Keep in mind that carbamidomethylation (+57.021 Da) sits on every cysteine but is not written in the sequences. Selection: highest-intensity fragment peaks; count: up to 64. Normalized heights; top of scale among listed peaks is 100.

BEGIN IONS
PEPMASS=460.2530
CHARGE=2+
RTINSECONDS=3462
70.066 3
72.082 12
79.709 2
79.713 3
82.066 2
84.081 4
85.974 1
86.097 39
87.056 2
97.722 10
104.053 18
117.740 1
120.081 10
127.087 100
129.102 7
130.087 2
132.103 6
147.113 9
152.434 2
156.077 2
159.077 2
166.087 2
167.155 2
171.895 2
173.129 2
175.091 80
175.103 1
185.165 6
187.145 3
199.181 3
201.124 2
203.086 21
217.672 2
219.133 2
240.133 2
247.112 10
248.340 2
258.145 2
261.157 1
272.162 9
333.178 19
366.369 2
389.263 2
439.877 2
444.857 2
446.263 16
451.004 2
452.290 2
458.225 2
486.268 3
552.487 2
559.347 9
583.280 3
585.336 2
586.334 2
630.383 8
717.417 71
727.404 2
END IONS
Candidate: AMSALLGEK (0.99)
Modified residues: none
Calculated monoisotopic mass: 918.4845 Da
Error: +7.6 ppm
Intensity explained: 59%
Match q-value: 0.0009
From protein: Failed axon connections homolog (NEMVEDRAFT_v1g98829, A7RZI7)
Residues: 165-173
Neutral mass: 918.491 Da
Order not fixed by the main ion series: A1-M2, G7-E8
Peak identities:
84.081  imm(K-17)
86.097  imm(L/I)
104.053  imm(M)
129.102  y1-18
130.087  y1-17
147.113  y1
159.077  int(SA)
175.091  a2
203.086  b2
258.145  y2-18
272.162  int(SAL)
333.178  y3
446.263  y4
559.347  y5
630.383  y6
717.417  y7

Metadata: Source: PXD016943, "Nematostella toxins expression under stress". The biological source of the sample is Nematostella vectensis. Conditions of this sample: material: whole polyps (3 females pooled); strain: North Carolina population; treatment: control (20 °C, normal conditions). Enzymatic digestion was performed using trypsin. The spectra come from Q Exactive, and fragmentation was by HCD.